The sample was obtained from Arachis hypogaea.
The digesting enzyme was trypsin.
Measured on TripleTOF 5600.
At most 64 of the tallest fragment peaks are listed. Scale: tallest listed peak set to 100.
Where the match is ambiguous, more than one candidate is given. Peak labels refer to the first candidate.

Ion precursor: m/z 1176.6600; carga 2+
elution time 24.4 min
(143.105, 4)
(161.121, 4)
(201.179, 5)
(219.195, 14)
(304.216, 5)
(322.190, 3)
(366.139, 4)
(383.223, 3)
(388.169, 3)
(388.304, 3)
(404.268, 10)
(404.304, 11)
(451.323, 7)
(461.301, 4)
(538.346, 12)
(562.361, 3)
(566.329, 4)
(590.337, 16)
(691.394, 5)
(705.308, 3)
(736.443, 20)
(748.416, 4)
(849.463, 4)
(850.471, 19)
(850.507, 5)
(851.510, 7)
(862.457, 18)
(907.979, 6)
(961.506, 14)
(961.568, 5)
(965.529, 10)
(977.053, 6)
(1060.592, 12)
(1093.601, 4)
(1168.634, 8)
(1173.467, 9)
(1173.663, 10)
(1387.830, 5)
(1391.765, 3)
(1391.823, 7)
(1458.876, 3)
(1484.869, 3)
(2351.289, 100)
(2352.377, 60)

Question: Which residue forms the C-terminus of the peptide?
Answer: Lysine (K)

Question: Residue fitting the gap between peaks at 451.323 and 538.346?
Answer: The match is serine (S): gap 87.023, residue mass 87.032.

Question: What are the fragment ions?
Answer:
- y1+ +K[iTRAQ8plex], 451.323
- y2+ +S, 538.346
- y4+ +PT, 736.443
- y5+ +N, 850.507
- y6+ +D, 965.529
- y10+, 1391.823
- b1+ +[iTRAQ8plex]-V, 404.268
- b2+ +G, 461.301
- b3+ +E, 590.337
- b4+ +T, 691.394
- b5+ +G, 748.416
- b6+ +N, 862.457
- b7+ +V, 961.506
- b8+ +V, 1060.592
- b9+ +L, 1173.663
- b11+ +TI, 1387.830
- b12-H2O+, 1484.869
- a3+, 562.361

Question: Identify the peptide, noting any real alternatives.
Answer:
* [iTRAQ8plex]-VGETGNVVLTIDNPTSK[iTRAQ8plex] [firm, 99%]

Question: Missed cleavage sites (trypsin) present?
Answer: No missed cleavages.

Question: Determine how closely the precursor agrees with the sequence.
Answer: Calc. m/z 1176.6652, error -4.4 ppm.

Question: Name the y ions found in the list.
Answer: y1, y2, y4, y5, y6 and y10.

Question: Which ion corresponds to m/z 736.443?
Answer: m/z 736.443: y4+, the last 4 residues (PTSK), charge 1+.